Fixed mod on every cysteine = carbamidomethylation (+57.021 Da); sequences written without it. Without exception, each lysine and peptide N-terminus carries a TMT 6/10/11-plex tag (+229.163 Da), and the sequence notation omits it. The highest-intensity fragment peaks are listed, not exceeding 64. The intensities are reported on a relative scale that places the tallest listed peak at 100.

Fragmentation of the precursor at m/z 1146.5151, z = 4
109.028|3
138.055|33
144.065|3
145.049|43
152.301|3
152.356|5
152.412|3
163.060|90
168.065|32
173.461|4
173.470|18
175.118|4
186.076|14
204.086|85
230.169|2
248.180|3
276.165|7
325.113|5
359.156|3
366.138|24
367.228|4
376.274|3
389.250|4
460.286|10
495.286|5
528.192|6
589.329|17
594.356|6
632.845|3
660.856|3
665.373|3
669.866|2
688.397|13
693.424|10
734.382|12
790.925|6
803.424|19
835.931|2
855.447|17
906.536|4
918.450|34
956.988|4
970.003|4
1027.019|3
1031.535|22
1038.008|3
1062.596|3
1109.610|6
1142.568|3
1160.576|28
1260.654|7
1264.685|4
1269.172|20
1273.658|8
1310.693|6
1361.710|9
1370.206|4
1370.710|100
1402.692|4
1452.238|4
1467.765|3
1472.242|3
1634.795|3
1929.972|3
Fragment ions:
* 175.12 = y1
* 276.17 = y2
* 389.25 = y3
* 460.29 = y4
* 589.33 = y5
* 688.40 = y6
* 803.42 = y7
* 918.45 = y8
* 1031.54 = y9
* 1160.58 = y10
* 1273.66 = y11
* 1402.69 = y12
* 367.23 = b1
* 495.29 = b2
* 594.36 = b3
* 693.42 = b4
* 906.54 = b6
* 1264.69 = b9
* 632.85 = b9²⁺
* 1142.57 = y10-H2O
* 138.06 = ox HexNAc fragment
* 144.07 = ox HexNAc fragment
* 168.07 = ox HexNAc-2H2O
* 186.08 = ox HexNAc-H2O
* 204.09 = ox HexNAc
* 366.14 = ox HexHexNAc
* 528.19 = ox Hex2HexNAc
* 1269.17 = Y0²⁺
* 1370.71 = Y1²⁺
* 1472.24 = Y2²⁺
* 359.16 = internal TQE
* 230.17 = tag ion
Top candidate: HQVVNVTQEIEIDDVEALTR carrying about 2044 Da of N-glycan of unsettled composition, taking the precursor as the M+2 isotope peak (very likely)
Precursor neutral mass: 4582.031 Da

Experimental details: The biological material was derived from Thermochaetoides thermophila. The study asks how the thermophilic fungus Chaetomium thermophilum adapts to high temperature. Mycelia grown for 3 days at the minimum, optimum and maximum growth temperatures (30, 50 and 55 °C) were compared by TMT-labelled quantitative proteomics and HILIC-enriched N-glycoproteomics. Conditions of this sample: strain: CGMCC 3.17990; material: mycelium; medium: CCM medium; time: 3 days growth; temperature: 30, 50 and 55 °C mixed in one TMT set; fraction: 6. For digestion, trypsin was used. Instrument: Q Exactive Plus; fragmentation: HCD.